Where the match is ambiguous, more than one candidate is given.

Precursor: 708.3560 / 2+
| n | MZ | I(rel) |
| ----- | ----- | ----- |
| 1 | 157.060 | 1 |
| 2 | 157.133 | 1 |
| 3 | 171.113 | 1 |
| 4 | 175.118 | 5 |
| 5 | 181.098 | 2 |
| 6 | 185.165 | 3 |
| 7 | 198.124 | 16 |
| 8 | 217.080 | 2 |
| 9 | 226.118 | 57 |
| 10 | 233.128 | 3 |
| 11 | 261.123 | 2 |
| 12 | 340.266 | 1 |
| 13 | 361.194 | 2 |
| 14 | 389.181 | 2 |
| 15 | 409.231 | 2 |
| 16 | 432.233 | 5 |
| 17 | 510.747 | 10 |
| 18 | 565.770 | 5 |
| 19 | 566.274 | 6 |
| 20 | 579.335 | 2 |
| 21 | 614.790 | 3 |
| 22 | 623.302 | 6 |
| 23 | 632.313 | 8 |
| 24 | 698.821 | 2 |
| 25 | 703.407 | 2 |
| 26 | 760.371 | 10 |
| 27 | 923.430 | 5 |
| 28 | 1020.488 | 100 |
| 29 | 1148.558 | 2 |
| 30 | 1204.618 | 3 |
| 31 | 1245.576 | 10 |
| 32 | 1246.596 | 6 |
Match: GIPQPYQAEAWR
Match confidence: near certain, 99%
Also possible: none
Mods: none
Elemental formula: C65H94N18O18
Calculated mass: 1414.6993 Da
Error: -1.3 ppm
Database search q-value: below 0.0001
Protein match: Imelysin-like domain-containing protein (PA4372, Q9HW30)
Organism: Pseudomonas aeruginosa
Precursor neutral mass: 1414.697 Da
Assignments: 1020.488 -> y8, 226.118 -> internal PQ, 198.124 -> internal PQ-28, 510.747 -> y8^2+, 760.371 -> y6, 632.313 -> y5, 623.302 -> y10^2+, 566.274 -> y9-18^2+ isotope, 565.770 -> y9-18^2+, 923.430 -> y7, 175.118 -> y1, 432.233 -> y3, 614.790 -> y10-17^2+, 233.128 -> internal PY-28, 261.123 -> internal PY, 389.181 -> internal QPY, 361.194 -> y2, 171.113 -> b2

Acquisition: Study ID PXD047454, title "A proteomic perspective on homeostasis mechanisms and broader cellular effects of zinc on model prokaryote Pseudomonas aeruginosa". Species sampled: Pseudomonas aeruginosa PAO1. Peptides were produced with trypsin as the protease. The instrument used was Q Exactive.